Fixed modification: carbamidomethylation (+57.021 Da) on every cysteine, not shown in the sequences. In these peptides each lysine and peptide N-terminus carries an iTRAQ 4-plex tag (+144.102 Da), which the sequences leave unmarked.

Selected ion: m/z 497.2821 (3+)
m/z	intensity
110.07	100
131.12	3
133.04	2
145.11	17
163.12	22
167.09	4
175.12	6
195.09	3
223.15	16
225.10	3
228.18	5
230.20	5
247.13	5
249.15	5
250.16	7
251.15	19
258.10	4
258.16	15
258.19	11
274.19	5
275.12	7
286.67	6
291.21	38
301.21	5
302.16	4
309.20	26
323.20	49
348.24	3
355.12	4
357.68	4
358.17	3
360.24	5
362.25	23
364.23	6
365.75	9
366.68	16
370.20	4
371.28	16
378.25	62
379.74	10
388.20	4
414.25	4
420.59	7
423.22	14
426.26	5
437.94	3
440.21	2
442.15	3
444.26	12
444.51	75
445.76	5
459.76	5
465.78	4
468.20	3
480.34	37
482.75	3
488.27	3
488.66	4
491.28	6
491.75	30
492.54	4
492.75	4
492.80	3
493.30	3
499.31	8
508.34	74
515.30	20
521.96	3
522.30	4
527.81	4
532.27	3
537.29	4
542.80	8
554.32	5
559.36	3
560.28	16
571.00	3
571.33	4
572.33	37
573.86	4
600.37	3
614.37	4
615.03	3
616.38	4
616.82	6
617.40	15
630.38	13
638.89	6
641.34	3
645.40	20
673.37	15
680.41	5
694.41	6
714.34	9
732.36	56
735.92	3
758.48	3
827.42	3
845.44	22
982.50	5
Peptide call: LLHHLCGHSK
Chance of being right: 0.99
Formula: C60[13C]6H108N20[15N]2O15S | Calculated monoisotopic mass: 1488.8227 Da | Bond coverage: 9 of 9 | Protein match: Fanconi anemia group D2 protein (FANCD2, Q9BXW9) | Location: 1337-1346 | Taxon: Homo sapiens
Identified fragments: {"immonium H": 110.07, "immonium C(cam)": 133.04, "cleaved tag": 145.11, "int GH-28": 167.09, "int GH": 195.09, "int LH-28": 223.15, "int HS": 225.10, "a1": 230.20, "int HH-28": 247.13, "y3-18(2+)": 249.15, "int LH": 251.15, "y3(2+)": 258.16, "b1": 258.19, "y1-17": 274.19, "int HH": 275.12, "y4(2+)": 286.67, "y1": 291.21, "b4(2+)": 323.20, "int CGH": 355.12, "y5-18(2+)": 357.68, "y5-17(2+)": 358.17, "y2-18": 360.24, "y5(2+)": 366.68, "b2": 371.28, "y2": 378.25, "b5(2+)": 379.74, "int LHH": 388.20, "y6(2+)": 423.22, "int CGHS": 442.15, "b6(2+)": 459.76, "int HLCG": 468.20, "a3": 480.34, "y7-18(2+)": 482.75, "b7(2+)": 488.27, "precursor-18(3+)": 491.28, "y7(2+)": 491.75, "b3": 508.34, "y3": 515.30, "y4-18": 554.32, "y8(2+)": 560.28, "y4": 572.33, "y9(2+)": 616.82, "a4": 617.40, "b4": 645.40, "y5-18": 714.34, "y5": 732.36, "b5": 758.48, "y6": 845.44, "y7": 982.50}

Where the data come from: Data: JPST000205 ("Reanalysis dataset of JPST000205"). The sample analysed here came from Homo sapiens. Experimental condition: strain: HCT116; material: cells; health: colorectal cancer; itraq mix: metastatic clone (116, 117) vs non-metastatic parent clone (114, 115). Digested with trypsin. The instrument used was LTQ Orbitrap Velos.